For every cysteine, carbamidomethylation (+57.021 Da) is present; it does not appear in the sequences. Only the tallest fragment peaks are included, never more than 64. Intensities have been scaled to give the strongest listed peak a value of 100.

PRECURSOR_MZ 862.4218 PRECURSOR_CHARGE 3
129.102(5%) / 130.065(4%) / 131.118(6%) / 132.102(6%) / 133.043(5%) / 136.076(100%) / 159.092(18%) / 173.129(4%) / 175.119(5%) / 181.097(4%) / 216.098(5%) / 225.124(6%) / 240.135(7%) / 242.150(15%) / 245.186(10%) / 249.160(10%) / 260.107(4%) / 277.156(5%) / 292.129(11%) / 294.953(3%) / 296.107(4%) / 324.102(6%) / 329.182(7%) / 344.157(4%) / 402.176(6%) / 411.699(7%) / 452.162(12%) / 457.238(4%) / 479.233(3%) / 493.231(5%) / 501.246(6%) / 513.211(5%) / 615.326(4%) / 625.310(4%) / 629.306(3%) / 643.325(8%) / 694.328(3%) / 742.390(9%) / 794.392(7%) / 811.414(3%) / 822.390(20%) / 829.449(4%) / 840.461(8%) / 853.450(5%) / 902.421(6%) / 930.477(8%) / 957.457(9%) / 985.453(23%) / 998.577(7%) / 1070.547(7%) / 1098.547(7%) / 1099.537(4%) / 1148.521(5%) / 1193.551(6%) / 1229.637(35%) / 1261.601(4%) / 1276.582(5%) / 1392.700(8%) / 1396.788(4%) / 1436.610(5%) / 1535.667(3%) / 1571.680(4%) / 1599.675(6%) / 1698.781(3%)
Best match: IQSGAWVCYQYPGYRGYQYIL [very strong]
Precursor mass error: +8.8 ppm; Explained intensity: 59%; Bond coverage: 10 of 20; Source protein: Beta-crystallin A3 (CRYBA1, P05813); Organism: Homo sapiens; Peptide ends: one end was not made by the enzyme; Order taken from the database: I1-Q2, G4-A5, Y9-Q10, P12-Y19
Ion assignments: y1 (132.102), immonium C(cam) (133.043), immonium Y (136.076), immonium W (159.092), internal-QS (216.098), b2-NH3 (225.124), b2 (242.150), y2 (245.186), internal-YI-CO (249.160), internal-VC (260.107), internal-YI (277.156), internal-YQ (292.129), internal-CY-CO (296.107), internal-CY (324.102), b3 (329.182), internal-QSGA (344.157), internal-SGAW (402.176), internal-CYQ (452.162), b5 (457.238), y10++ (615.326), b6-H2O (625.310), b6 (643.325), internal-PGYRGY (694.328), b7 (742.390), b8 (902.421), b10 (1193.551), y10 (1229.637), y11 (1392.700)

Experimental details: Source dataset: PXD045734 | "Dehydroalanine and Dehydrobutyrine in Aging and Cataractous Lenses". Species of origin: Homo sapiens. Recorded for this sample: material: lens fiber cells; extract: urea-insoluble fraction; lens region: inner nucleus. The protease here was trypsin. Instrument: Q Exactive; fragmentation: HCD.